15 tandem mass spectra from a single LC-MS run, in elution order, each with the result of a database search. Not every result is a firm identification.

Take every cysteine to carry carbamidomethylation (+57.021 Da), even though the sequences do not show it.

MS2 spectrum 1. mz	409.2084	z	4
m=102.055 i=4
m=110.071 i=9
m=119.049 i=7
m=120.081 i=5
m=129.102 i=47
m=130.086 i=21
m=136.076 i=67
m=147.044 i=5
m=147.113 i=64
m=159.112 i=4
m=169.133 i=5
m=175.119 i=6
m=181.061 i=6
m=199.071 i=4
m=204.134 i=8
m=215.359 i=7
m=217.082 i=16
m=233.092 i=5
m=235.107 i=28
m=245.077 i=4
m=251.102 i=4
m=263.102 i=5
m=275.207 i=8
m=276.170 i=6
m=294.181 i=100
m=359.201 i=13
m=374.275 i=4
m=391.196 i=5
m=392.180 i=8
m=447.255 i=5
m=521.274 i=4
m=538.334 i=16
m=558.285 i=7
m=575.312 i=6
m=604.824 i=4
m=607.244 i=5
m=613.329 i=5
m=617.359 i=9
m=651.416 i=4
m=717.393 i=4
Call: YDENGHSVINEVKK selected as M+2 (medium, 80%); or anything else (very low, 20%)
Peak annotations:
- imm(E), 102.06
- imm(H), 110.07
- y1-H2O, 129.10
- y1-NH3, 130.09
- imm(Y), 136.08
- y1, 147.11
- a2, 251.10
- y2, 275.21
- y3, 374.28
- y5, 617.36

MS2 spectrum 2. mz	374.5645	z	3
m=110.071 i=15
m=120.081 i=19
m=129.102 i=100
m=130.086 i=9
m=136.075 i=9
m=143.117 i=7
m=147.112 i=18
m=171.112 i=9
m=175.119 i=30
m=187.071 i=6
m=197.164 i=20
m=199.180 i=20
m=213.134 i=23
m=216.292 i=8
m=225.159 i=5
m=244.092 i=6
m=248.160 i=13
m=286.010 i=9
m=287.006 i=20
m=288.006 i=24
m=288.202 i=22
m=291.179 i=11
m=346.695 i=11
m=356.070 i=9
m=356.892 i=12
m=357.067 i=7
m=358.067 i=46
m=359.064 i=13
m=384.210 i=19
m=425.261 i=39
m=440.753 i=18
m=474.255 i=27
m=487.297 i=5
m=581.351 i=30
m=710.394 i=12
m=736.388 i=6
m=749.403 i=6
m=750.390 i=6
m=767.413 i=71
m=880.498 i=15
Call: none found

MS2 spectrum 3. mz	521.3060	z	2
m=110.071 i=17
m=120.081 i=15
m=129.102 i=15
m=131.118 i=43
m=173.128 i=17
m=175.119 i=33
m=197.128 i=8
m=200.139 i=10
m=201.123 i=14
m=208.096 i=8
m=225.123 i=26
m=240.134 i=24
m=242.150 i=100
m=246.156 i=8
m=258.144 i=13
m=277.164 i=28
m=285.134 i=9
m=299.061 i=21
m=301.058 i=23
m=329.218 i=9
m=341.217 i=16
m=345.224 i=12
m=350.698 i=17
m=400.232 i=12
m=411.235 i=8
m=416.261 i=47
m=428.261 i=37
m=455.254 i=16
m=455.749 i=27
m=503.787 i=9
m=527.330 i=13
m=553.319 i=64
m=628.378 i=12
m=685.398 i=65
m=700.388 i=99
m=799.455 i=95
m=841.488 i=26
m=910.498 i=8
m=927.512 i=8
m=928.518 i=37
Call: LQVFHAVAR selected as M+1 (high, 99%)
Molecular formula: C48H77N15O11; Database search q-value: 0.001
Peak annotations:
- imm(H), 110.07
- imm(F), 120.08
- y1, 175.12
- b2-NH3, 225.12
- b2, 242.15
- y2, 246.16
- y5^2, 277.16
- internal-FH, 285.13
- b3, 341.22
- y3, 345.22
- y6^2, 350.70
- y7^2, 400.23
- y4, 416.26
- y8-NH3^2, 455.75
- y5, 553.32
- y6, 700.39
- y7, 799.46
- y8, 927.51
- y8 M+1, 928.52

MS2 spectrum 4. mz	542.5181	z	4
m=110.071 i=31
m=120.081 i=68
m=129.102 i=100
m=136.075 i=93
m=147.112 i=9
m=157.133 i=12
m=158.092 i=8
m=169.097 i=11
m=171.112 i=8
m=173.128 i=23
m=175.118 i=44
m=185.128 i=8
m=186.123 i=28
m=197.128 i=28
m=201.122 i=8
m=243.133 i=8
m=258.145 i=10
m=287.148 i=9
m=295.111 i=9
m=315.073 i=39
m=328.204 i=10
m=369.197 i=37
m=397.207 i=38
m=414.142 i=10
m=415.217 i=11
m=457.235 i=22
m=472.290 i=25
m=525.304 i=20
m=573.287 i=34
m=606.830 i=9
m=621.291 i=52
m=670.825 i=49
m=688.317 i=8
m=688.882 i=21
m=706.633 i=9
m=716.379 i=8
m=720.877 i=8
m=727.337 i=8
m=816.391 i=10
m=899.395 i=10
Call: KLFM[Oxidation]YQVGRPNEN[Deamidated]GFGHR (fairly high, 90%)
Molecular formula: C96H143N29O27S
Peak annotations:
- imm(H), 110.07
- imm(F), 120.08
- imm(Y), 136.08
- y1-NH3, 158.09
- y1, 175.12
- b3-H2O^2, 186.12
- y5^2, 287.15
- internal-FM[Oxidation], 295.11
- y3, 369.20
- b4-CH4SO, 472.29
- y5, 573.29
- y11^2, 621.29
- y12^2, 670.83
- y6, 688.32
- y14^2, 816.39

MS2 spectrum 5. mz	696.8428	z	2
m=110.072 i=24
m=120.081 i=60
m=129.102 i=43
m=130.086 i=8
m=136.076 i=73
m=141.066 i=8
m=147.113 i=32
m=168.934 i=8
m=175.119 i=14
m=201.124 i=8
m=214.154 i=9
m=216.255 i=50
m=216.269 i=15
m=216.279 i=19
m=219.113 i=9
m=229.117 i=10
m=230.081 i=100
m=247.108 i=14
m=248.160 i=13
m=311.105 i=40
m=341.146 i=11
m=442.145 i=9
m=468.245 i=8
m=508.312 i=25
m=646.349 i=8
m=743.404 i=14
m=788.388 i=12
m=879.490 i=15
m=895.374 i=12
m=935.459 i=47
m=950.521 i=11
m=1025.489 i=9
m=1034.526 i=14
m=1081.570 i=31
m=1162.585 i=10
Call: YM[Oxidation]MANSGIFLTK selected as M+1 (high, 99%)
Molecular formula: C62H98N14O18S2; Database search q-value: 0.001
Peak annotations:
- imm(F), 120.08
- y1-H2O, 129.10
- y1-NH3, 130.09
- imm(Y), 136.08
- y1, 147.11
- b2-CH4SO, 247.11
- y2, 248.16
- b2, 311.11
- b3, 442.15
- y4, 508.31
- y8, 879.49
- y9, 950.52
- y10, 1081.57

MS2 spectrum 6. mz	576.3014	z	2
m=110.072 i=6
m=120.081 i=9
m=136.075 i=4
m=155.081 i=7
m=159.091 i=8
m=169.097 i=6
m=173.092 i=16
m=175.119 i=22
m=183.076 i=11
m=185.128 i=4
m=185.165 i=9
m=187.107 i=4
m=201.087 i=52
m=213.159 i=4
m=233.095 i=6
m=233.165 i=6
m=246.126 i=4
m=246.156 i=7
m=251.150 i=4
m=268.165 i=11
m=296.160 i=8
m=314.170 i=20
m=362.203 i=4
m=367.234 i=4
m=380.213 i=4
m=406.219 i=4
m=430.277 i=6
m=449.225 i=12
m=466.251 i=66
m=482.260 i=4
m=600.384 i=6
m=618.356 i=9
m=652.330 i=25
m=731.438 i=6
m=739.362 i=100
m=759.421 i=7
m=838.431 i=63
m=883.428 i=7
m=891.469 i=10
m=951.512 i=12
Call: EAIVSWPGHR (high, 99%)
Molecular formula: C52H78N16O14; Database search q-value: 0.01
Peak annotations:
- imm(H), 110.07
- internal-PG, 155.08
- imm(W), 159.09
- internal-VS-H2O, 169.10
- a2, 173.09
- y1, 175.12
- b2-H2O, 183.08
- internal-AI, 185.13
- internal-IV-CO, 185.17
- internal-VS, 187.11
- b2, 201.09
- internal-IV, 213.16
- b3-H2O, 296.16
- b3, 314.17
- y4-NH3, 449.23
- y4, 466.25
- b5-H2O, 482.26
- y5, 652.33
- y6, 739.36
- y7, 838.43
- y8, 951.51

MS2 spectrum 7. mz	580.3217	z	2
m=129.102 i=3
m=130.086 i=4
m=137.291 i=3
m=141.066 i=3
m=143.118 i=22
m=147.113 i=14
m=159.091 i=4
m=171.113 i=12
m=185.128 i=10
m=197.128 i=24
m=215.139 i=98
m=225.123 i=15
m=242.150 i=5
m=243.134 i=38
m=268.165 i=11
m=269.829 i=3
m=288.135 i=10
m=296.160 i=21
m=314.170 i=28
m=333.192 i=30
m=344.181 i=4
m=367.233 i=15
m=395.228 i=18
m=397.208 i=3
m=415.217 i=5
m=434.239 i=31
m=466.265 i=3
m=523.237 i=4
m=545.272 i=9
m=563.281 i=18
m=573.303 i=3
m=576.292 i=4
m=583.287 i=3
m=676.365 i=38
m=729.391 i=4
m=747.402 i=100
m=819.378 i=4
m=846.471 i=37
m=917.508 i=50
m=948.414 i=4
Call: not identified

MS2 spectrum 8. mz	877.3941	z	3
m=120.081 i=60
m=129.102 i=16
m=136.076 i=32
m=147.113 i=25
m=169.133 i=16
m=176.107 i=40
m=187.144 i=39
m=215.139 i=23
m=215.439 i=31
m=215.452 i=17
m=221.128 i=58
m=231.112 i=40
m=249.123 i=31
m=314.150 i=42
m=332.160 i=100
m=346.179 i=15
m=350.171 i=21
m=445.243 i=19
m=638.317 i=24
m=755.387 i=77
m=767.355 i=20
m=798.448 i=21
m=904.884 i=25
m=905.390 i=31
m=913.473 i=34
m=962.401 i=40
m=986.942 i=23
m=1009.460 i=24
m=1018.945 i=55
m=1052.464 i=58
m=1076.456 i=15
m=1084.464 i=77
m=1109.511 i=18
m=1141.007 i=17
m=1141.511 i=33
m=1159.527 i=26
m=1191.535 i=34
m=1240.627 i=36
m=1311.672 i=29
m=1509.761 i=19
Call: FTTIMLDNEVYGNTGGQESGM[Oxidation]SIK with a sodium ion in place of a proton (+21.982 Da); the site is not settled (low, 40%); or anything else (low, 60%)
Peak annotations:
- imm(F), 120.08
- y1-H2O, 129.10
- imm(Y), 136.08
- y1, 147.11
- internal-TI-CO, 187.14
- internal-TI, 215.14
- a2, 221.13
- b2-H2O, 231.11
- b2, 249.12
- b3-H2O, 332.16
- internal-TIM, 346.18
- b3, 350.17
- b4-H2O, 445.24
- y6, 638.32
- y7, 767.36
- y17^2, 904.88
- y17^2 M+1, 905.39
- y18^2, 962.40
- y19-CH4SO^2, 986.94
- y10, 1009.46
- y19^2, 1018.95
- y20-CH4SO^2, 1052.46
- y20^2, 1084.46
- y21^2, 1141.01
- y21^2 M+1, 1141.51
- y22-CH4SO^2, 1159.53
- y22^2, 1191.54

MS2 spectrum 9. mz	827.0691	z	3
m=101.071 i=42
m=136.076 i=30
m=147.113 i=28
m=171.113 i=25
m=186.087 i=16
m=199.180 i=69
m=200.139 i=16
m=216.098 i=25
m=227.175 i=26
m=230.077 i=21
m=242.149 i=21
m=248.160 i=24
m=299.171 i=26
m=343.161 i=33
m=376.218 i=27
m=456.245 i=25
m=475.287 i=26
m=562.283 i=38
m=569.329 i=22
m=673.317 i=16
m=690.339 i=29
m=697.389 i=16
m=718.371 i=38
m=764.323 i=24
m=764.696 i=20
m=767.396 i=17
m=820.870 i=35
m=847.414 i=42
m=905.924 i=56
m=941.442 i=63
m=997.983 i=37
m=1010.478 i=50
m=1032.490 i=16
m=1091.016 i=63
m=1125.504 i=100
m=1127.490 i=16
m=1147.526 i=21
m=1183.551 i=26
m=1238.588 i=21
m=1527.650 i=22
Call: LGQGELAGILGATEDENVQGETQK with a sodium ion in place of a proton (+21.982 Da) (unlocalised) (fairly high, 90%)
Peak annotations:
- imm(Q), 101.07
- y1, 147.11
- b2, 171.11
- internal-GQ, 186.09
- internal-IL-CO, 199.18
- internal-IL, 227.18
- internal-LAG, 242.15
- b3, 299.17
- internal-ENV, 343.16
- y3, 376.22
- y5, 562.28
- y6-NH3, 673.32
- y6, 690.34
- y14^2, 764.32
- y15^2, 820.87
- y17^2, 905.92
- y18^2, 941.44
- y19^2, 997.98
- y9, 1032.49
- y21^2, 1091.02
- y10, 1147.53
- y23^2, 1183.55
- y14, 1527.65

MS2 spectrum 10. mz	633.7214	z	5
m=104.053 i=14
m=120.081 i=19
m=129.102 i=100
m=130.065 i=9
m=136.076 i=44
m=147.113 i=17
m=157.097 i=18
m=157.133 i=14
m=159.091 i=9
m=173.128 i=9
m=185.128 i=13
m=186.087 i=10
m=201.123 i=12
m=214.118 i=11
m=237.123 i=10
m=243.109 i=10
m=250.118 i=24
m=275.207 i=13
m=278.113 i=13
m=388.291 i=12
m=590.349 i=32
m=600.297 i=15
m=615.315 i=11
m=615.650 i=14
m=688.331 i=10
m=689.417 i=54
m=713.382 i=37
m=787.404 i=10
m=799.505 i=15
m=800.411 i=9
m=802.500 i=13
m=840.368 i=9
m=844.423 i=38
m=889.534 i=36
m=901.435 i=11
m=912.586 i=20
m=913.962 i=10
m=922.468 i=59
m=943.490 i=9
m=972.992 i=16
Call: GVAEEDIMINYTPFGHADWQSIVSDIKK selected as M+1 (fairly high, 85%); or GVAEEDIMIN[Deamidated]YTPFGHADWQSIVSDIKK (very low, 5%)
The extra dalton could be deamidation or an isotope peak.
Molecular formula: C142H215N35O45S; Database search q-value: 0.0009
Peak annotations under the best match:
- imm(M), 104.05
- imm(F), 120.08
- a2, 129.10
- imm(Y), 136.08
- y1, 147.11
- b2, 157.10
- imm(W), 159.09
- internal-SI-CO, 173.13
- internal-SI, 201.12
- internal-NY-CO, 250.12
- y2, 275.21
- internal-NY, 278.11
- y3, 388.29
- y5, 590.35
- y6, 689.42
- y7, 802.50
- y8, 889.53

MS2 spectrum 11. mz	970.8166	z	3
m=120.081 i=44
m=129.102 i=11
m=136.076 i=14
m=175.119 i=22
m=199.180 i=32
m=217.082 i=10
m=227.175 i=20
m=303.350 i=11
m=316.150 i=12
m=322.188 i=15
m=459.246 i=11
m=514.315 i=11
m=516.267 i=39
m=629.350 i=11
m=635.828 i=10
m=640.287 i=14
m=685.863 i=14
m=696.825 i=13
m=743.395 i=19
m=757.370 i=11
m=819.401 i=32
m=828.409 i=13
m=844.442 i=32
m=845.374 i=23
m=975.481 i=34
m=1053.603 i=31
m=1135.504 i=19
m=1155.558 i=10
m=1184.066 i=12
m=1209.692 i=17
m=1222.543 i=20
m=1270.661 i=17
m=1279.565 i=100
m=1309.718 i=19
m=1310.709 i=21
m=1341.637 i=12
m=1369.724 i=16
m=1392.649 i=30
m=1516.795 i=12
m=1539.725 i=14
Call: KLSEVAGDKVDEVFIGSCMTNIGHFR selected as M+1 (high, 99%)
Molecular formula: C126H201N35O40S2; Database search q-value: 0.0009
Peak annotations:
- imm(F), 120.08
- y1, 175.12
- internal-SE, 217.08
- internal-SEV, 316.15
- y2, 322.19
- y3, 459.25
- y4, 516.27
- y5, 629.35
- y11^2, 640.29
- b13^2, 685.86
- y12^2, 696.83
- y6, 743.40
- y7, 844.44
- y8, 975.48
- y9, 1135.50
- y10, 1222.54
- y11, 1279.57
- y12, 1392.65
- y13, 1539.73

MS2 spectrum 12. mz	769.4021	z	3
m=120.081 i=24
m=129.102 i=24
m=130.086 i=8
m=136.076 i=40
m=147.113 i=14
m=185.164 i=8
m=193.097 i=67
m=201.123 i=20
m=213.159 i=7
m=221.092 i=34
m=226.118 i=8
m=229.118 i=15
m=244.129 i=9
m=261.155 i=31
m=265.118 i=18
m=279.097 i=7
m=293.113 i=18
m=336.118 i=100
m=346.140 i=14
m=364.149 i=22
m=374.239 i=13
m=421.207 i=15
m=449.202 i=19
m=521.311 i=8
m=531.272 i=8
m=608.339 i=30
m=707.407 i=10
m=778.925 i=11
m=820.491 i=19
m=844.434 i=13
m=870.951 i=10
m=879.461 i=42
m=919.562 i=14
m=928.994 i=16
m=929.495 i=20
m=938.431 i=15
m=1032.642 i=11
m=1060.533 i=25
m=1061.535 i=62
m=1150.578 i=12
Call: GYDLVSNGTDNHLVLVSFLNK selected as M+1 (high, 99%)
Molecular formula: C103H161N27O33; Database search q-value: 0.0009
Peak annotations:
- imm(F), 120.08
- y1-H2O, 129.10
- y1-NH3, 130.09
- imm(Y), 136.08
- y1, 147.11
- internal-LV-CO, 185.16
- a2, 193.10
- internal-DL-CO, 201.12
- internal-LV, 213.16
- b2, 221.09
- internal-DL, 229.12
- y2-NH3, 244.13
- y2, 261.16
- internal-YD, 279.10
- b3, 336.12
- y3, 374.24
- a4, 421.21
- b4, 449.20
- y4, 521.31
- y5, 608.34
- y6, 707.41
- y14^2, 778.93
- y7, 820.49
- y16-NH3^2, 870.95
- y16^2, 879.46
- y8, 919.56
- y17^2, 928.99
- y17^2 M+1, 929.50
- y9, 1032.64

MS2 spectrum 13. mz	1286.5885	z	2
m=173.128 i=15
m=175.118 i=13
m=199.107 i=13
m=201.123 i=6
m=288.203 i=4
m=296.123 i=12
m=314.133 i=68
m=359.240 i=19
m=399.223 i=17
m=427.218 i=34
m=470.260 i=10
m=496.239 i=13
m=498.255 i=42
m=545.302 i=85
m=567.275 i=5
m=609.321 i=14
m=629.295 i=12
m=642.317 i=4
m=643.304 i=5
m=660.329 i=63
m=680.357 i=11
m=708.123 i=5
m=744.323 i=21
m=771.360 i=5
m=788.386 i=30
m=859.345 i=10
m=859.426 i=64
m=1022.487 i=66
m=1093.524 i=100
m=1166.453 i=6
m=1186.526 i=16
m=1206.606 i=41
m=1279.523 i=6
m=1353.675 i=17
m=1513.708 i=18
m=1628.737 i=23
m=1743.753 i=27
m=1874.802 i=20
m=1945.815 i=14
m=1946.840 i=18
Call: SIPVDLAM[Oxidation]DDCFVAYAQN[Deamidated]GEALR (fairly high, 90%)
Molecular formula: C110H170N28O39S2; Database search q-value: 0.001
Peak annotations:
- a2, 173.13
- y1, 175.12
- b2, 201.12
- y2, 288.20
- y3, 359.24
- internal-VDLA, 399.22
- y5, 545.30
- y6-H2O, 642.32
- y6-NH3, 643.30
- y6, 660.33
- y7-NH3, 771.36
- y7, 788.39
- y8, 859.43
- y9, 1022.49
- y10, 1093.52
- y21^2, 1186.53

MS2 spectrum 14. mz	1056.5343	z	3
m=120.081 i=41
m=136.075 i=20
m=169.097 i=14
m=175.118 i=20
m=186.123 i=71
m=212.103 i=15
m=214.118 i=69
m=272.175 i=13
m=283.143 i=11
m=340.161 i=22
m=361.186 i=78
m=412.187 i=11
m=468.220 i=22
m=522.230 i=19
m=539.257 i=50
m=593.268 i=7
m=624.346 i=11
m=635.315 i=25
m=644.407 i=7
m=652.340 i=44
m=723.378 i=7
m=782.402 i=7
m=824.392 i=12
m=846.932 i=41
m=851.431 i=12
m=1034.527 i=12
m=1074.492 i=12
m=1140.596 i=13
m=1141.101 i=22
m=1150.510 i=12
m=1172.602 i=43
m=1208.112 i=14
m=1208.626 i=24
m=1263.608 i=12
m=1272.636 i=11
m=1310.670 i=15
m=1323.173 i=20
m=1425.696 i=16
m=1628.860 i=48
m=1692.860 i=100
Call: no reliable match

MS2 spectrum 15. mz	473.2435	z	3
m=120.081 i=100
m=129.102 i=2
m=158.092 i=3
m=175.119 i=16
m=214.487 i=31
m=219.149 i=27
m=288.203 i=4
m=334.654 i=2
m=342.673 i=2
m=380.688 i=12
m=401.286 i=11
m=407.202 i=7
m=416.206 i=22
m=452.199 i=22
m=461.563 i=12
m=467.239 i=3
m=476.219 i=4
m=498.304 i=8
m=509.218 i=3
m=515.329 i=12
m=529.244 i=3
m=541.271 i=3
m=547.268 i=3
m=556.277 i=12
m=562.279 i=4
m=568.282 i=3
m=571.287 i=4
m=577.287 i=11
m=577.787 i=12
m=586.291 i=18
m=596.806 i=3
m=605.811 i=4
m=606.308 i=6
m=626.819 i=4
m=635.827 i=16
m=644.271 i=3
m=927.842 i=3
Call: FVGSVFIDNLLR plus a calcium ion in place of two protons (+37.947 Da), site not determined (fairly high, 90%)
Peak annotations:
- imm(F), 120.08
- y1-NH3, 158.09
- y1, 175.12
- a2, 219.15
- y2, 288.20
- y5^2, 334.65
- y3, 401.29
- precursor-H2O^3, 467.24
- y4-NH3, 498.30
- y4, 515.33
- y10-H2O^2, 577.29
- y10-H2O^2 M+1, 577.79
- y10^2, 586.29
- y11-H2O^2, 626.82
- y11^2, 635.83

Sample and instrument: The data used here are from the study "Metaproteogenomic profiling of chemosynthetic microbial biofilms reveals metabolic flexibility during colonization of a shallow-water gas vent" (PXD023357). Experimental condition: organism: microbial mat metagenome (Epsilon- and Gammaproteobacteria); material: filamentous microbial biofilm; setting: shallow-water marine gas vent, about 3 m depth; extract: total protein, Laemmli buffer and urea, in-gel trypsin digest; method: label-free nanoLC-MS/MS, C18, Q Exactive HF, data-dependent acquisition. Proteolysis: trypsin.